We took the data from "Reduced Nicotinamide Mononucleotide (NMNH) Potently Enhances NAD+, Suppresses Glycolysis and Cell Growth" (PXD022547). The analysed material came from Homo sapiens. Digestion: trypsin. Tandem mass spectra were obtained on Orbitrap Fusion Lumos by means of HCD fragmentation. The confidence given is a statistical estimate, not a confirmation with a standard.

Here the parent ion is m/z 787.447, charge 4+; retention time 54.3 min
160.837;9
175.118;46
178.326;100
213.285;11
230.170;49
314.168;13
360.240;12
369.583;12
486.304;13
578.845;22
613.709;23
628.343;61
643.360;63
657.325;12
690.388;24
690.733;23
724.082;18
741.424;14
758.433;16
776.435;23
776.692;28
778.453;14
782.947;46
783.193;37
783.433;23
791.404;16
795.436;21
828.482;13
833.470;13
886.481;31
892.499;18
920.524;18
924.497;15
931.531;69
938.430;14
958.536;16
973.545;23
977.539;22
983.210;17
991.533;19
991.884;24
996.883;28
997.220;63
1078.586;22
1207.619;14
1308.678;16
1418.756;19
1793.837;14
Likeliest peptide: [+229.1629]-GTPEK[+229.1629]ANEPVK[+229.1629]TETMTVSSLAIR
Certainty: secure, 99%
Close rivals: none close
PTMs: a TMT 6/10/11-plex tag on the N-terminus, a TMT 6/10/11-plex tag on K5 and a TMT 6/10/11-plex tag on K11
Calculated monoisotopic mass: 3145.7625 Da
Matched intensity: 46%
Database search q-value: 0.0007
Protein: Isoform 4 of Band 4.1-like protein 1 (EPB41L1, Q9H4G0-4)
Protein's organism: Homo sapiens
Peaks accounted for:
y1 175.118
y9 977.539
y10 1078.586
y11 1207.619
y12 1308.678
y13++ 833.470
y15++ 931.531
y21+++ 920.524
b5++ 486.304
b7++ 578.845
b8++ 643.360
b10++ 741.424
b11+++ 613.709
b13+++ 690.388
b14+++ 724.082
b19+++ 892.499
y8-H2O 828.482
a2 360.240
precursor-H2O++++ 782.947
precursor-NH3++++ 783.193
whole tag 230.170